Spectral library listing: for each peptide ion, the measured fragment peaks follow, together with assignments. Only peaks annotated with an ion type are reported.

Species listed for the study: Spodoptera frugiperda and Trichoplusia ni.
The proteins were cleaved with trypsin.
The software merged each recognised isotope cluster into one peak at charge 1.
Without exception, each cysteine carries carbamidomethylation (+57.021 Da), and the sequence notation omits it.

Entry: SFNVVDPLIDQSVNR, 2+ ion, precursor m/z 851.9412
175.119 3 (y1)
207.112 14 (a2)
235.108 7 (b2)
262.117 3 (int(FN))
349.151 24 (b3)
420.222 5 (a4)
448.220 5 (b4)
603.323 11 (y5)
718.344 7 (y6)
1041.567 100 (y9)
1156.593 46 (y10)
1255.673 39 (y11)
1354.730 4 (y12)
Chance of being right: 99%

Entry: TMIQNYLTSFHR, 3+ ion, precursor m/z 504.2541
120.081 5 (Imm-F)
136.076 29 (Imm-Y)
175.119 17 (y1)
205.101 57 (a2)
233.096 28 (b2)
459.246 7 (y3)
474.239 5 (b4)
546.276 43 (y4)
574.287 7 (y9-H2O^2)
574.782 15 (y9-NH3^2)
588.284 7 (b5)
647.324 100 (y5)
742.398 5 (y6-H2O)
760.415 37 (y6)
923.469 28 (y7)
1037.524 56 (y8)
1148.553 6 (y9-NH3)
Chance of being right: 99%